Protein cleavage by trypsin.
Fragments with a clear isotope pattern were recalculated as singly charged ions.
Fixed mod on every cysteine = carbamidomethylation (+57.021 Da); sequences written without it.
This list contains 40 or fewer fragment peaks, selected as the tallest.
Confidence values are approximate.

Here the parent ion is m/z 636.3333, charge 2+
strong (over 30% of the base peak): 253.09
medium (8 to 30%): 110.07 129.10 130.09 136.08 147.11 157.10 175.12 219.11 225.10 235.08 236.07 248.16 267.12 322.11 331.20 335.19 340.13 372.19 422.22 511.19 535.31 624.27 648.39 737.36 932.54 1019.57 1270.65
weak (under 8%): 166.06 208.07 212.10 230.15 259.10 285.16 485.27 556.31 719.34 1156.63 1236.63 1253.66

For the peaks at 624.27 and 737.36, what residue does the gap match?
The match is leucine or isoleucine (L/I): gap 113.09, residue mass 113.08.

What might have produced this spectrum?
DHSGNILISSTK
Match confidence: 99%

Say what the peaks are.
147.11 y1, 248.16 y2, 335.19 y3, 422.22 y4, 535.31 y5, 648.39 y6, 932.54 y9, 1019.57 y10, 1156.63 y11, 253.09 b2, 340.13 b3, 511.19 b5, 624.27 b6, 737.36 b7, 129.10 y1-H2O, 130.09 y1-NH3, 230.15 y2-H2O, 235.08 b2-H2O, 322.11 b3-H2O, 719.34 b7-H2O, 225.10 a2, 259.10 internal-SGN, 285.16 internal-GNI, 372.19 internal-SGNI, 110.07 Imm-H

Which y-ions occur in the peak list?
y1, y2, y3, y4, y5, y6, y9, y10 and y11.

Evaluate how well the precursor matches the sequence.
That is an error of +0.2 ppm, since the calculated m/z is 636.3331.

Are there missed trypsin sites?
None present.

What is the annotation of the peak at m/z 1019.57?
mz=1019.57; ion=y10; description=the last 10 residues (SGNILISSTK), charge 1+